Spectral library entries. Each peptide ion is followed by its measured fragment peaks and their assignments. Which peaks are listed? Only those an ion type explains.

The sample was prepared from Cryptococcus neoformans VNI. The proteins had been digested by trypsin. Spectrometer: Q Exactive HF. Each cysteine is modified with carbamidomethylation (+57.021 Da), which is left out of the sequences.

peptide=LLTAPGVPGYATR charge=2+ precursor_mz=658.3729
70.066 148 imm(P)
72.081 315 imm(V)
74.061 45 imm(T)
86.097 999 imm(L/I)
136.076 95 imm(Y)
145.097 54 int TA-CO
155.081 89 int PG
169.097 27 int AP
173.092 147 int TA
175.119 73 y1
187.144 22 int LT-CO
197.128 56 int VP
199.180 559 a2
215.139 115 int LT
227.175 590 b2
235.108 55 int YA
254.150 175 int PGV
268.165 84 int LTA-H2O
286.176 74 int LTA
310.212 385 b3-H2O
325.186 52 int APGV
328.223 417 b3
371.265 86 a4
381.249 651 b4-H2O
399.260 169 b4
408.225 54 int PGVPG
459.246 385 y9++
494.763 70 y10++
634.392 89 b7-H2O
649.369 35 prec-H2O++
649.867 50 prec-H2O++ isotope
652.406 38 b7
664.340 567 y6
763.411 22 y7
820.429 51 y8
917.483 260 y9
Confidence: 0.99

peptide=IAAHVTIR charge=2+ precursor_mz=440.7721
72.081 314 imm(V)
86.097 999 imm(L/I)
110.072 222 imm(H)
157.134 603 a2
175.119 190 y1
185.129 633 b2
209.104 211 int AH
256.165 126 b3
313.193 341 y5++
348.711 369 y6++
365.230 157 a4
384.229 274 y7++
389.251 423 y3
393.223 191 b4
488.318 587 y4
625.380 403 y5
696.414 394 y6
767.453 87 y7
Confidence: 0.99

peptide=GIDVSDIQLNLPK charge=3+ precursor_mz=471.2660
70.066 95 imm(P)
72.081 158 imm(V)
84.045 121 imm(Q-NH3)
84.081 32 imm(K-NH3)
86.097 999 imm(L/I)
87.056 14 imm(N)
88.040 34 imm(D)
101.071 146 imm(Q)
129.102 52 y1-H2O
130.086 22 y1-NH3
143.118 927 a2
147.113 76 y1
169.097 13 int VS-H2O
171.113 243 b2
187.108 438 int VS
200.139 15 int LN-CO
201.123 82 int ID-CO
203.066 28 int SD
215.102 165 int DV
226.155 35 y2-H2O
228.134 38 int LN
229.118 89 int ID
242.149 26 int IQ
244.165 397 y2
284.123 16 int DVS-H2O
286.139 131 b3
302.134 42 int DVS
316.150 21 int SDI
356.192 30 int QLN
357.213 46 a4
357.248 45 y3
385.207 59 b4
417.160 64 int DVSD
454.264 26 y4-NH3
469.276 21 int IQLN
569.255 27 b6-H2O
584.376 212 y5
587.266 59 b6
695.406 63 y6-NH3
700.349 14 b7
712.434 93 y6
825.518 12 y7
Confidence: 0.99

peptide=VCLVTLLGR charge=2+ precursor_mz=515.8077
72.081 992 imm(V)
86.097 542 imm(L/I)
133.043 31 imm(C(cam))
173.129 20 int VT-CO
175.119 55 y1
183.113 14 int VT-H2O
185.165 40 int LV-CO
197.128 10 int TL-H2O
199.180 52 int LL-CO
201.123 44 int VT
213.160 20 int LV
215.113 11 y2-NH3
215.138 31 int TL
227.175 16 int LL
232.111 245 a2
232.140 113 y2
246.127 123 int CL-CO
260.106 999 b2
274.121 127 int CL
345.196 17 a3
345.223 119 y3
373.190 477 b3
444.263 33 a4
457.268 22 y8-H2O++
458.308 122 y4
466.273 60 y8++
472.258 42 b4
474.239 12 int CLVT
555.297 10 b5-H2O
559.355 576 y5
658.424 490 y6
771.507 477 y7
931.537 26 y8
Confidence: 0.99